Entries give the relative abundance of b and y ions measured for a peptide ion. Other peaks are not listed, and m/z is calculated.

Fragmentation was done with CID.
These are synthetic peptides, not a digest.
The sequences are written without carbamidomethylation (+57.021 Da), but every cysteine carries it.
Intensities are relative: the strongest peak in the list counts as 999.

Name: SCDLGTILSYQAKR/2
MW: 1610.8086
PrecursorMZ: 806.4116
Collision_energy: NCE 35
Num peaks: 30
248.0699 18 b(2)
303.2139 30 y(2)
363.0969 233 b(3)
374.2510 75 y(3)
433.2481 4 y(7)^2
476.1810 54 b(4)
502.3096 132 y(4)
533.2025 51 b(5)
540.3140 44 y(9)^2
568.8248 72 y(10)^2
625.3668 422 y(11)^2
634.2501 77 b(6)
665.3729 238 y(5)
682.8802 162 y(12)^2
719.3558 29 b(13)^2
747.3342 90 b(7)
752.4050 793 y(6)
762.8956 48 y(13)^2
860.4182 63 b(8)
865.4890 999 y(7)
947.4503 28 b(9)
978.5731 370 y(8)
1079.6207 259 y(9)
1110.5135 7 b(10)
1136.6422 543 y(10)
1238.5721 9 b(11)
1249.7263 92 y(11)
1309.6093 21 b(12)
1364.7533 97 y(12)
1437.7042 31 b(13)

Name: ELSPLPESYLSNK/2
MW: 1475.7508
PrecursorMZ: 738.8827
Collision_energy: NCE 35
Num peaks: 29
243.1339 17 b(2)
261.1557 10 y(2)
330.1660 40 b(3)
348.1878 57 y(3)
356.1872 1 y(6)^2
420.7085 1 y(7)^2
427.2187 6 b(4)
461.2718 37 y(4)
469.2349 61 y(8)^2
525.7769 27 y(9)^2
540.3028 63 b(5)
574.3033 377 y(10)^2
617.8193 512 y(11)^2
624.3351 28 y(5)
637.3555 4 b(6)
674.3614 7 y(12)^2
711.3672 73 y(6)
766.3981 6 b(7)
840.4098 18 y(7)
853.4302 5 b(8)
937.4625 999 y(8)
1016.4935 9 b(9)
1050.5466 26 y(9)
1129.5775 23 b(10)
1147.5994 321 y(10)
1216.6096 7 b(11)
1234.6313 93 y(11)
1330.6525 4 b(12)
1347.7155 1 y(12)

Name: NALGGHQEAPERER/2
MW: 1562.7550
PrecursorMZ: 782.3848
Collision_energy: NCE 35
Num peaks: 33
299.1714 44 b(3)
304.1616 148 y(2)
356.1928 8 b(4)
404.1908 2 b(8)^2
413.2143 13 b(5)
439.7094 2 b(9)^2
460.2627 308 y(3)
488.2358 14 b(10)^2
507.7518 20 y(8)^2
550.2732 244 b(6)
576.2812 229 y(9)^2
589.3052 27 y(4)
604.7920 116 y(10)^2
630.8076 15 b(12)^2
633.3027 293 y(11)^2
678.3318 252 b(7)
686.3580 280 y(5)
689.8447 338 y(12)^2
695.3289 167 b(13)^2
725.3633 222 y(13)^2
757.3951 999 y(6)
807.3744 660 b(8)
878.4115 405 b(9)
886.4377 82 y(7)
975.4643 15 b(10)
1014.4963 73 y(8)
1104.5068 310 b(11)
1151.5552 12 y(9)
1208.5767 22 y(10)
1260.6080 69 b(12)
1265.5981 39 y(11)
1378.6823 4 y(12)
1389.6505 449 b(13)

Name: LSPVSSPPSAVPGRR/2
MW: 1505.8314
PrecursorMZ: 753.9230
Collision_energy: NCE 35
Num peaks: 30
298.1761 27 b(3)
331.2201 18 y(2)
388.2415 20 y(3)
397.2445 41 b(4)
420.2459 12 y(8)^2
468.7723 483 y(9)^2
484.2766 32 b(5)
485.2943 169 y(4)
512.2883 134 y(10)^2
555.8044 114 y(11)^2
571.3086 48 b(6)
584.3627 28 y(5)
653.8649 999 y(13)^2
655.3998 22 y(6)
668.3614 35 b(7)
697.3810 117 y(14)^2
742.4318 15 y(7)
765.4141 3 b(8)
839.4846 60 y(8)
852.4462 4 b(9)
923.4833 19 b(10)
936.5374 279 y(9)
1022.5517 53 b(11)
1023.5694 70 y(10)
1110.6014 77 y(11)
1119.6045 13 b(12)
1209.6698 17 y(12)
1306.7227 7 y(13)
1332.7271 194 b(14)
1393.7546 2 y(14)